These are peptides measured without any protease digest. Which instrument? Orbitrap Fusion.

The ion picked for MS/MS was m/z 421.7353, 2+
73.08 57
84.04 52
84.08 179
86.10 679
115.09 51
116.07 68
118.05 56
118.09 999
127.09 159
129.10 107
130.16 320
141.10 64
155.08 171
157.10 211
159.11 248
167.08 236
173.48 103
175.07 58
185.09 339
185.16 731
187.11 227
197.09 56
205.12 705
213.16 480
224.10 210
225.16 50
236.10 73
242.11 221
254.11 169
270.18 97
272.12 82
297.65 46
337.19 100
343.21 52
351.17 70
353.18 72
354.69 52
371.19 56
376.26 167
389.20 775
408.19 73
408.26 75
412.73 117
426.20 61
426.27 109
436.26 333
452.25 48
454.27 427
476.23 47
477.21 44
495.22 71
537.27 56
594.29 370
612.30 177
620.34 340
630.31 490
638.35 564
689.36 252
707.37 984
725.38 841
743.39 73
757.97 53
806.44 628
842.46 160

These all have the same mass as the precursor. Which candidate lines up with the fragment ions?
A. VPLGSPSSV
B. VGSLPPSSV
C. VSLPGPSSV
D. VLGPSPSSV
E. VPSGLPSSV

Selected: D, VLGPSPSSV. Matched b and y ions by option: 8 for A, 8 for B, 8 for C, 11 for D and 7 for E.

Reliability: 99%
Identified fragments: 86.10: imm(L/I), 118.09: y1, 127.09: internal GP-CO, 155.08: internal GP, 157.10: internal PS-CO, 167.08: internal PS-H2O, 175.07: internal SS, 185.09: internal PS, 185.16: a2, 187.11: y2-H2O, 205.12: y2, 213.16: b2, 224.10: internal GPS-H2O, 242.11: internal GPS, 254.11: internal SPS-H2O, 270.18: b3, 272.12: internal SPS, 371.19: y4-H2O, 389.20: y4, 412.73: precursor-H2O++, 426.27: a5, 436.26: b5-H2O, 454.27: b5, 476.23: y5, 612.30: y7-H2O, 620.34: b7-H2O, 630.31: y7, 638.35: b7, 707.37: b8-H2O, 725.38: b8, 743.39: y8, 842.46: precursor